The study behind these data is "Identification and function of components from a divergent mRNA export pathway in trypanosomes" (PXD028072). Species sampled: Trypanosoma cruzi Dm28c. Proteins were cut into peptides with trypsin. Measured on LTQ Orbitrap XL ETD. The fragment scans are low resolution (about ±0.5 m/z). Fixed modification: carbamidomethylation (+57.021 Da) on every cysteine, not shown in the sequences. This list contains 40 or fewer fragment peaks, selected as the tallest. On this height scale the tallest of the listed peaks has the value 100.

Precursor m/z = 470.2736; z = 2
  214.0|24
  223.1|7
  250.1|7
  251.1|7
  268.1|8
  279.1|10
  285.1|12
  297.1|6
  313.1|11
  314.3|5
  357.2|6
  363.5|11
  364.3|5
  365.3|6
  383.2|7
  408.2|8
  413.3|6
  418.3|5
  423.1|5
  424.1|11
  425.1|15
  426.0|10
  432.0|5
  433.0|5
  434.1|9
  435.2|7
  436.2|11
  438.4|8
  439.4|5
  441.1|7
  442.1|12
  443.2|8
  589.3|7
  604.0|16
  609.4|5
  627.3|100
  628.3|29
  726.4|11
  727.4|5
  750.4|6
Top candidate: GGVVPFVHK [almost certain]
Modified residues: none; Chemical formula: C45H70N12O10; Calculated mass: 938.5338 Da; Precursor error: -1.2 ppm; Cleavages seen: 4 of 8; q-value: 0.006; From protein: Histone H2A (C3747_23g159, A0A2V2UZ68); Protein positions: 156-164; Protein's organism: Trypanosoma cruzi; Precursor neutral mass: 938.533 Da; Stretches of unproven order: P5-F6, V7-K9
Peak annotations: 214.0 -> b3 | 285.1 -> a4 | 313.1 -> b4 | 363.5 -> y6^2+ | 383.2 -> y3 | 413.3 -> y7^2+ | 627.3 -> y5 | 628.3 -> y5 M+1 | 726.4 -> y6 | 727.4 -> y6 M+1